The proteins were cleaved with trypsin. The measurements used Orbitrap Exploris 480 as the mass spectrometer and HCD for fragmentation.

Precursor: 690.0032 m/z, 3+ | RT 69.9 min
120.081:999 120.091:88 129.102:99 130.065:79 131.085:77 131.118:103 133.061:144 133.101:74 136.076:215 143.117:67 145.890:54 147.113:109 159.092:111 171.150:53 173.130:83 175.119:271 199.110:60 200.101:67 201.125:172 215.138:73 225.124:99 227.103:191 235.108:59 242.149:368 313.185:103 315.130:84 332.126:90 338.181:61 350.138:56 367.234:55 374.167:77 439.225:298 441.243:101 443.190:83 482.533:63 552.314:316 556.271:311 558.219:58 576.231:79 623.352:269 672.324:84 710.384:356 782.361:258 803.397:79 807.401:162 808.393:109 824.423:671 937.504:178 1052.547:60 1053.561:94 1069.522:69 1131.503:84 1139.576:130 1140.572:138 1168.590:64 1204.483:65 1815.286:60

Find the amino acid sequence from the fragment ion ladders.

The 3+ precursor ion, m/z 690.0032, has neutral mass 2066.988 Da.

From the C-terminus, the y series, with water plus one proton (19.018) as its origin:
y1 175.119: +156.101 = R
y2 338.181: +163.062 = Y
y3 439.225: +101.044 = T
y4 552.314: +113.089 = L/I
y5 623.352: +71.038 = A
y6 710.384: +87.032 = S
y7 824.423: +114.039 = N
y8 937.504: +113.081 = L/I
y9 1052.547: +115.043 = D
y10 1139.576: +87.029 = S
Spacing between the final y ion and MH+: 928.42 = a gap that this step does not resolve

b series | from N-terminus | start H+ (1.007):
b2 242.149: +241.142 = a gap, perhaps L/I + Q
b3 313.185: +71.036 = A
b4 441.243: +128.058 = Q
b5 556.271: +115.028 = D
b7 782.361: +226.090 = a gap, perhaps E + P
b? 1131.503: +349.142 = a gap, perhaps W + Y

Across the two ladders, b 782.361 to the complement of y 1139.576: 147.07 = F

Reading, N- to C-terminus: [gap 241.142]AQD[gap 226.090]FSDLNSALTYR (unresolved stretches are given as masses). Read L as L or I.

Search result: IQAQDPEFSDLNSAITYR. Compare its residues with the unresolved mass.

241.142 Da is IQ, whose residues add up to 241.143.
226.090 Da is PE, whose residues add up to 226.095.
The whole peptide comes to 2066.991 Da, against 2066.988 measured.

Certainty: 99%
Annotated peaks:
120.081 imm. F
136.076 imm. Y
175.119 y1
200.101 int(QA)
215.138 int(IT)
225.124 b2-NH3
227.103 int(PE)
235.108 int(FS)
242.149 b2
313.185 b3
315.130 int(AQD)
338.181 y2
374.167 int(PEF)
439.225 y3
441.243 b4
443.190 int(QAQD)
552.314 y4
556.271 b5
576.231 int(PEFSD)
623.352 y5
710.384 y6
782.361 b7
807.401 y7-NH3
824.423 y7
937.504 y8
1052.547 y9
1131.503 b10
1139.576 y10
1140.572 y10 isotope